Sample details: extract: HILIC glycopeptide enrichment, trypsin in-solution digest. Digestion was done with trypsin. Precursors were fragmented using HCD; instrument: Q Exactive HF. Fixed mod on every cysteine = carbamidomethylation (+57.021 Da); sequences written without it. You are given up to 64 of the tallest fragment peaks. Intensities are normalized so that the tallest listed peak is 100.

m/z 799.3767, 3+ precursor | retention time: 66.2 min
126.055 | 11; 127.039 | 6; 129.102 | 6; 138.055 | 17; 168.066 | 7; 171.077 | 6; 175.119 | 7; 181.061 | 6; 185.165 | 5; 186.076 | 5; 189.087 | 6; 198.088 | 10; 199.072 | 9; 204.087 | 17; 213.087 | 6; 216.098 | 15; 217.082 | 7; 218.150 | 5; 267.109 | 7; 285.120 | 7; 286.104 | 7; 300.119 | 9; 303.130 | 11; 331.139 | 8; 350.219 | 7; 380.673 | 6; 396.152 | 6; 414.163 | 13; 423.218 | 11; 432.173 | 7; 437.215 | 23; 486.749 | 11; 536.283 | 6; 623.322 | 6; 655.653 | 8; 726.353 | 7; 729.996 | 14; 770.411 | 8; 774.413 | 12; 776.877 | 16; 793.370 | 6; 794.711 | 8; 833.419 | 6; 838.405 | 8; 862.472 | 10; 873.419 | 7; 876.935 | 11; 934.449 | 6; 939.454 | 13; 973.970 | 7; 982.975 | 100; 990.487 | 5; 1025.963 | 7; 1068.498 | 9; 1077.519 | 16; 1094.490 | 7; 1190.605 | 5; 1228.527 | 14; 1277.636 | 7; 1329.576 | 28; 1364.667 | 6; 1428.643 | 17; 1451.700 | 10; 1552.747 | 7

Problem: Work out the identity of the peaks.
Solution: 218.150 -> y_2; 774.413 -> y_7; 990.487 -> y_9; 1077.519 -> y_10; 1190.605 -> y_11; 1277.636 -> y_12; 1364.667 -> y_13; 1451.700 -> y_14; 726.353 -> y_14^2+; 1552.747 -> y_15; 776.877 -> y_15^2+; 833.419 -> y_16^2+; 876.935 -> y_17^2+; 934.449 -> y_18^2+; 982.975 -> y_19^2+; 217.082 -> b_2; 432.173 -> b_4; 129.102 -> y_1-18; 973.970 -> y_19-18^2+; 199.072 -> b_2-18; 286.104 -> b_3-18; 414.163 -> b_4-18; 189.087 -> a_2; 793.370 -> p-18^3+; 198.088 -> SQ-18 internal; 213.087 -> PD internal; 216.098 -> SQ internal; 285.120 -> SSQ-18 internal; 300.119 -> PDS internal; 303.130 -> SSQ internal

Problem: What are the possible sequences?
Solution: ESSQPDSLTSSSISTDSRPSEAK
Chance of being right: 99%

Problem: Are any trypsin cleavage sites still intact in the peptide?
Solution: No missed cleavages.

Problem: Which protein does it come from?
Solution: Protein CASC3 (A0A8R2HSE3), residues 631 to 653; number of other genes with the same peptide: 3.

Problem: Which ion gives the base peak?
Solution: The identity of the m/z 982.975 peak is y_19^2+: the last 19 residues (PDSLTSSSISTDSRPSEAK), charge 2+.

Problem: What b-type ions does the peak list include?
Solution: b2 and b4.